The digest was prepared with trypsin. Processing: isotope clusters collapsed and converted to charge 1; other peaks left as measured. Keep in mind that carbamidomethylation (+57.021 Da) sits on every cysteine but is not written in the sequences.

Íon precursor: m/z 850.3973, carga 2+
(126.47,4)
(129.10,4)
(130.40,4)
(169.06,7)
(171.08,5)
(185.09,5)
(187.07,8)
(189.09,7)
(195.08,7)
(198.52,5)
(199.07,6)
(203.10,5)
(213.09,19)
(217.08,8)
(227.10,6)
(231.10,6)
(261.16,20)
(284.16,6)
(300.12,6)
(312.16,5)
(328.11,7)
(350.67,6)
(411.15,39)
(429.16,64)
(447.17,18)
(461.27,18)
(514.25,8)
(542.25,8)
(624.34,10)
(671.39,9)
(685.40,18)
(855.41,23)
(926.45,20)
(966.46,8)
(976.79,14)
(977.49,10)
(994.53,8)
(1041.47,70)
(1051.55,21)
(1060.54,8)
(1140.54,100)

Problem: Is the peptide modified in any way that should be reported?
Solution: Nope.

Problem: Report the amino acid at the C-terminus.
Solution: Lysine [K].

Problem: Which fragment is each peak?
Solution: y10 (1140.54), y9 (1041.47), b4-H2O (429.16), y7 (855.41), y8 (926.45), y2 (261.16), b2-H2O (213.09), b4 (447.17), y4 (461.27), y5 (624.34), b5-H2O (542.25), int(DA) (187.07), int(TD) (217.08), b3-H2O (328.11), int(TD-CO) (189.09), int(TD-H2O) (199.07), b2 (231.10), a2 (203.10), y1-H2O (129.10)

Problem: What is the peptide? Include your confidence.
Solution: ETDTIVDAACYTVNK
Certainty: 0.99

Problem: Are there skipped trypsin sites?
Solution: The peptide contains none.

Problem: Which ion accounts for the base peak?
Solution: mz=1140.54; ion=y10; description=the last 10 residues (VDAACYTVNK), charge 1+

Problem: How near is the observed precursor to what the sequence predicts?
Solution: Error +1.8 ppm vs. calculated m/z 850.3958.